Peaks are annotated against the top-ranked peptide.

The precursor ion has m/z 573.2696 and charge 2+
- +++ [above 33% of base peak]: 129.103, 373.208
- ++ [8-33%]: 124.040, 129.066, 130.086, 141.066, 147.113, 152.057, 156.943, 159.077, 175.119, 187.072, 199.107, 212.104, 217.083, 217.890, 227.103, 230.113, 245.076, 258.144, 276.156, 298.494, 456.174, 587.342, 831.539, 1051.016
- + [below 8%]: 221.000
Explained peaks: 147.113 y1 +K | 276.156 y2 +E | 373.208 y3 +P | 587.342 y5 +TI | 187.072 b2 +GE | 129.103 y1-H2O | 130.086 y1-NH3 | 258.144 y2-H2O | 159.077 a2 | 199.107 internal-PE-CO | 212.104 internal-QT-H2O | 217.083 internal-ED-CO | 227.103 internal-PE | 230.113 internal-QT | 245.076 internal-ED
Peptide call: GEDEQTIPEK [99%]
Chemical formula: C47H76N12O21; Precursor error: -0.1 ppm; Bonds covered: 5 of 9; Precursor neutral mass: 1144.525 Da; Order taken from the database: G1-E2, D3-Q5, T6-I7

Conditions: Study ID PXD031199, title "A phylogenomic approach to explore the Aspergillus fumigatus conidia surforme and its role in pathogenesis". Recorded for this sample: material: conidial surface peptides (trypsin shaving); medium: potato dextrose agar. Protein cleavage by trypsin. Mass spectrometer: Q Exactive HF.